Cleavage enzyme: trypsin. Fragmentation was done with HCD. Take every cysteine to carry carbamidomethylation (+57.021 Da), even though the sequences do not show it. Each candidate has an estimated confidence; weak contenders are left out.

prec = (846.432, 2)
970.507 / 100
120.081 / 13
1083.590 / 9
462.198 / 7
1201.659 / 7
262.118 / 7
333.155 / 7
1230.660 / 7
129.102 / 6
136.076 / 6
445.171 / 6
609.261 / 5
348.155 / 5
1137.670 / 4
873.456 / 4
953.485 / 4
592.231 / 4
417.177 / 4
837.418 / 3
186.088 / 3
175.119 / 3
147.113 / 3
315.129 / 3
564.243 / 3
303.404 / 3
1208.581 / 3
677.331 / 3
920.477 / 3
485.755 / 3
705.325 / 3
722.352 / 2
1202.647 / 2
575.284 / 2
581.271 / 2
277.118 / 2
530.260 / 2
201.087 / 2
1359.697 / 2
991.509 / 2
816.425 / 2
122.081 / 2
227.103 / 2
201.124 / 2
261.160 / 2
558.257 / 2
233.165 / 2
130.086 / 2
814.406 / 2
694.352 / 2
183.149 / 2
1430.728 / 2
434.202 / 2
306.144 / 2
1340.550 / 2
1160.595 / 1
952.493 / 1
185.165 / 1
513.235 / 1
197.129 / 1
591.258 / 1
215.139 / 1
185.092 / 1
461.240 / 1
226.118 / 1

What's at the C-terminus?
R (arginine).

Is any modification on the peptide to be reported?
Negative.

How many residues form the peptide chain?
Length: 16 residues.

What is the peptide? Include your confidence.
FNAEFIPGGAAQNSIR - 99%

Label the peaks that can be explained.
120.081 → F immonium
175.119 → y1+
186.088 → int. NA
201.087 → int. AE
201.124 → int. SI
233.165 → int. FI-CO
261.160 → int. FI
262.118 → b2+
277.118 → int. EF
315.129 → int. NAE
333.155 → b3+
348.155 → int. AEF
434.202 → a4+
445.171 → b4-NH3+
461.240 → int. AEFI
462.198 → b4+
485.755 → y10++
581.271 → a5+
591.258 → b5-H2O+
592.231 → b5-NH3+
609.261 → b5+
694.352 → a6+
705.325 → b6-NH3+
722.352 → b6+
816.425 → y8+
837.418 → p-H2O++
873.456 → y9+
952.493 → y10-H2O+
953.485 → y10-NH3+
970.507 → y10+
1083.590 → y11+
1230.660 → y12+
1359.697 → y13+
1430.728 → y14+

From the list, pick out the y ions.
y1, y8, y9, y10, y11, y12, y13 and y14.

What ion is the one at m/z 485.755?
m/z 485.755 is labelled y10++, which refers to the last 10 residues (PGGAAQNSIR), charge 2+.

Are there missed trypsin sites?
No missed sites.

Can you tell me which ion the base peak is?
Peak m/z 970.507 -> y10+: the last 10 residues (PGGAAQNSIR), charge 1+.